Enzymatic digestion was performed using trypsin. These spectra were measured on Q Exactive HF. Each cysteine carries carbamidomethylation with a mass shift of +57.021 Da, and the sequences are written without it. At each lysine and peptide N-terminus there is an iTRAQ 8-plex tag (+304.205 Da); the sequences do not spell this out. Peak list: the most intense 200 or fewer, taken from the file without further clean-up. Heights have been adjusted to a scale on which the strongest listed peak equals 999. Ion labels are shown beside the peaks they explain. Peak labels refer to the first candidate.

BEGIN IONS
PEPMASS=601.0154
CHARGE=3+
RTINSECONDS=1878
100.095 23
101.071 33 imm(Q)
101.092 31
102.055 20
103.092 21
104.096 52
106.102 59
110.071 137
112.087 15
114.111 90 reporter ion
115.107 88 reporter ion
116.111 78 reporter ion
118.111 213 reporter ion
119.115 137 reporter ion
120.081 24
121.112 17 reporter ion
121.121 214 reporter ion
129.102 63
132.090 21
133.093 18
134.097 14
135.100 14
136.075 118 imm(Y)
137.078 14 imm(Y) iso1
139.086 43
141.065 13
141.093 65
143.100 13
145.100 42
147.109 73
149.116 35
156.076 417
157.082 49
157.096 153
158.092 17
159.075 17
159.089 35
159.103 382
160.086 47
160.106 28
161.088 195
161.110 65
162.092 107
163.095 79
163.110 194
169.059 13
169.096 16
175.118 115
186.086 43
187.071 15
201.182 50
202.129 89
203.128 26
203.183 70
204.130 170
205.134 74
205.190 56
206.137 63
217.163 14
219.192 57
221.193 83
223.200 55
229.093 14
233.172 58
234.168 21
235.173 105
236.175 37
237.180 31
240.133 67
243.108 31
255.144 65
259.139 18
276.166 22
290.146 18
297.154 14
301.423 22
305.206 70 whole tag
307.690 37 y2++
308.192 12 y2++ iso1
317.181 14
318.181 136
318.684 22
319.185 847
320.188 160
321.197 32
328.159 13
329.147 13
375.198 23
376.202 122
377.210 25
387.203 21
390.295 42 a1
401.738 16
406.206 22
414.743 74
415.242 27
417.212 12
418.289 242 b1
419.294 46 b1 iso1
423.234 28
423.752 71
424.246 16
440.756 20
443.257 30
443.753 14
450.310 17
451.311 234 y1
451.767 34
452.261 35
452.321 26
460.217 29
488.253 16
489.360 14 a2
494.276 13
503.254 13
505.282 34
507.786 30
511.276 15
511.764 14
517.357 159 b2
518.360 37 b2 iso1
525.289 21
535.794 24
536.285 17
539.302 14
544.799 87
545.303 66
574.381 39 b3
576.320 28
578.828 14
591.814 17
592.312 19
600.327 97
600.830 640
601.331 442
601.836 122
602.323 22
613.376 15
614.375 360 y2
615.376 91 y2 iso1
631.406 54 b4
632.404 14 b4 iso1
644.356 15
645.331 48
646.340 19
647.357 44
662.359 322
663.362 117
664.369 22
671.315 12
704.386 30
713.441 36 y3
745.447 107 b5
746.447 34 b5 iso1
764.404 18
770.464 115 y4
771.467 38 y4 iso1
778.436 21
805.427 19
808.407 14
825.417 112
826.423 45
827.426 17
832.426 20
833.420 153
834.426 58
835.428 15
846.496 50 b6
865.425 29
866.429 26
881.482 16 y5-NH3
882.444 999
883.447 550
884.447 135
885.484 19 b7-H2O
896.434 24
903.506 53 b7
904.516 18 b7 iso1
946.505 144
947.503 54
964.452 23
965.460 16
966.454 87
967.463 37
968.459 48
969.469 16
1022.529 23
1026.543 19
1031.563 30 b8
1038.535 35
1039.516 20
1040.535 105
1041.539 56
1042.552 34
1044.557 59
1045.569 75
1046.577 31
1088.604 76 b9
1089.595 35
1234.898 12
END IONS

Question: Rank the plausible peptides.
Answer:
1) IVGGNTGQGVYK | 99%

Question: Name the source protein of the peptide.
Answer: Xanthine dehydrogenase (C7M84_013571, A0A3R7NW33), residues 256 to 267.

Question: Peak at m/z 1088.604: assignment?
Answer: The signal at m/z 1088.604 is annotated b9: the first 9 residues (IVGGNTGQG), charge 1+.

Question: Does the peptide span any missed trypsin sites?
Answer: There are none.

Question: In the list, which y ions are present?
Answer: y1, y2, y3 and y4.